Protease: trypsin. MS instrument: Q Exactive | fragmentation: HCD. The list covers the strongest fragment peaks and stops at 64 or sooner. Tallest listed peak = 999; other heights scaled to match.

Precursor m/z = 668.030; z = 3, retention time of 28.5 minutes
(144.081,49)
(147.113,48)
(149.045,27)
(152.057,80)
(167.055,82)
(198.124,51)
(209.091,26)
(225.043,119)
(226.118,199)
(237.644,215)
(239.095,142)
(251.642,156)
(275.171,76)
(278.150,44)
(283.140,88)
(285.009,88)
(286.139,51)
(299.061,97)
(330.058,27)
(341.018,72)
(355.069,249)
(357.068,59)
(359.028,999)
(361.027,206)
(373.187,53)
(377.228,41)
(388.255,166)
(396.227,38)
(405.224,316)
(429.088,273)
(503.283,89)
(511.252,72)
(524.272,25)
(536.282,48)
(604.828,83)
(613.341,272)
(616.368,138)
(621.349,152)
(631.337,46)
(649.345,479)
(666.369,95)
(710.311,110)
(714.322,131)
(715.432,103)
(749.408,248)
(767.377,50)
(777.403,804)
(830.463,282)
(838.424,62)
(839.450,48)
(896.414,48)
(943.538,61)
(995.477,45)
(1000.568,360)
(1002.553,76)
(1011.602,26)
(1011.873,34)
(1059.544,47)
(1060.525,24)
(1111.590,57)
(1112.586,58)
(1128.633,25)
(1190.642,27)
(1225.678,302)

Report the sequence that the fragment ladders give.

A neutral mass of 2001.068 Da follows from the precursor at m/z 668.030 with charge 3+.

With water plus a proton (19.018) as the starting point, the y ladder from the C-terminus reads:
y1 147.113: +128.095 = K
y? 275.171: +128.058 = tentatively Q, or A + G, order unknown
y? 388.255: +113.084 = L/I
y? 503.283: +115.028 = D
y? 616.368: +113.085 = L/I
y? 715.432: +99.064 = V
y? 830.463: +115.031 = D
y? 943.538: +113.075 = L/I
y? 1000.568: +57.030 = G
y? 1128.633: +128.065 = Q
y? 1225.678: +97.045 = P
Taking the last y ion from MH+ leaves 776.40 = a gap that this step does not resolve

b ions: N-terminus first, starting mass one proton (1.007):
b? 405.224: +404.217 = a gap that this step does not resolve
b? 649.345: +244.121 = tentatively F + P, or L/I + M, order unknown
b? 777.403: +128.058 = Q
b? 1059.544: +282.141 = a gap that this step does not resolve

From these steps alone: {404.217}{244.121}QPQGLDVLDL{128.058}K. L = Leu or Ile.

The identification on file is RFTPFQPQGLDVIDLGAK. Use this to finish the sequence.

The gap of 404.217 is RFT, calculated 404.217.
The gap of 244.121 is PF, calculated 244.121.
The gap of 128.058 is GA, calculated 128.059.
Total: 2001.068 Da calculated, 2001.068 Da from the precursor.

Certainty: confident, 99%
Fragment assignments: b(2)-NH3++ at 144.08; y(1) at 147.11; QP-CO internal at 198.12; QP internal at 226.12; b(4)++ at 251.64; y(3) at 275.17; PQG internal at 283.14; GLD internal at 286.14; PFQ internal at 373.19; a(3) at 377.23; y(4) at 388.26; PQGL internal at 396.23; b(3) at 405.22; y(5) at 503.28; PQGLD internal at 511.25; y(12)-NH3++ at 604.83; y(12)++ at 613.34; y(6) at 616.37; a(5) at 621.35; b(5)-H2O at 631.34; b(5) at 649.35; y(7) at 715.43; a(6) at 749.41; b(6) at 777.40; y(8) at 830.46; y(9) at 943.54; y(10) at 1000.57; b(9) at 1059.54; y(11)-NH3 at 1111.59; y(11)-NH3 isotope at 1112.59; y(11) at 1128.63; y(12) at 1225.68